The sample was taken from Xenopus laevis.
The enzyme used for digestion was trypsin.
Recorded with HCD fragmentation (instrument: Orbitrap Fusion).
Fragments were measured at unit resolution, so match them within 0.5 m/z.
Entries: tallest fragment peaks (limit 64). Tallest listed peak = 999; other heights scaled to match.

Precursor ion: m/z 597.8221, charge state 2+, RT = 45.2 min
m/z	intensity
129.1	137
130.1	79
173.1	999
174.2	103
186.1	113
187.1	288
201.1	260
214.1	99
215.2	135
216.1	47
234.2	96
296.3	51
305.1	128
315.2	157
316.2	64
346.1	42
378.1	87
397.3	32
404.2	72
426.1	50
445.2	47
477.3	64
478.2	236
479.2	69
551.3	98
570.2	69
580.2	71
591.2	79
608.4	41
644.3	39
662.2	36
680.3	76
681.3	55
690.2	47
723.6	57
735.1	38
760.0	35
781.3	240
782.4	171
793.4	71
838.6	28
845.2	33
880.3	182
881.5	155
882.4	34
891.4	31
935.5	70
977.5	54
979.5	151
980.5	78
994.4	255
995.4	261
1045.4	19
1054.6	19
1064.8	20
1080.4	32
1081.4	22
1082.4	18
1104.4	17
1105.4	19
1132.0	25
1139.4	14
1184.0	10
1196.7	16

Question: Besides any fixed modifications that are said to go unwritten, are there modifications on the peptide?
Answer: Nope.

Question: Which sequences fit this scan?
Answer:
1. TVNVTEFVASK [99%]

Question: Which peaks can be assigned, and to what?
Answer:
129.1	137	y1-H2O
130.1	79	unassigned
173.1	999	a2
174.2	103	unassigned
186.1	113	unassigned
187.1	288	unassigned
201.1	260	b2
214.1	99	unassigned
215.2	135	unassigned
216.1	47	unassigned
234.2	96	y2
296.3	51	unassigned
305.1	128	y3
315.2	157	b3
316.2	64	unassigned
346.1	42	unassigned
378.1	87	unassigned
397.3	32	b4-NH3
404.2	72	y4
426.1	50	unassigned
445.2	47	unassigned
477.3	64	unassigned
478.2	236	unassigned
479.2	69	unassigned
551.3	98	y5
570.2	69	unassigned
580.2	71	unassigned
591.2	79	unassigned
608.4	41	unassigned
644.3	39	b6
662.2	36	y6-H2O
680.3	76	y6
681.3	55	unassigned
690.2	47	unassigned
723.6	57	unassigned
735.1	38	unassigned
760.0	35	unassigned
781.3	240	y7
782.4	171	unassigned
793.4	71	unassigned
838.6	28	unassigned
845.2	33	unassigned
880.3	182	y8
881.5	155	unassigned
882.4	34	unassigned
891.4	31	unassigned
935.5	70	unassigned
977.5	54	y9-NH3
979.5	151	unassigned
980.5	78	unassigned
994.4	255	y9
995.4	261	unassigned
1045.4	19	unassigned
1054.6	19	unassigned
1064.8	20	unassigned
1080.4	32	unassigned
1081.4	22	unassigned
1082.4	18	unassigned
1104.4	17	unassigned
1105.4	19	unassigned
1132.0	25	unassigned
1139.4	14	unassigned
1184.0	10	unassigned
1196.7	16	unassigned

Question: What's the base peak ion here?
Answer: m/z 173.1 corresponds to a2, i.e. the first 2 residues (TV), charge 1+, minus CO.

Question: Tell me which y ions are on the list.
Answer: y2, y3, y4, y5, y6, y7, y8 and y9.

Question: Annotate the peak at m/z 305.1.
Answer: m/z: 305.1 | Ion: y3 | Description: the last 3 residues (ASK), charge 1+

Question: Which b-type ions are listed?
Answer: b2, b3 and b6.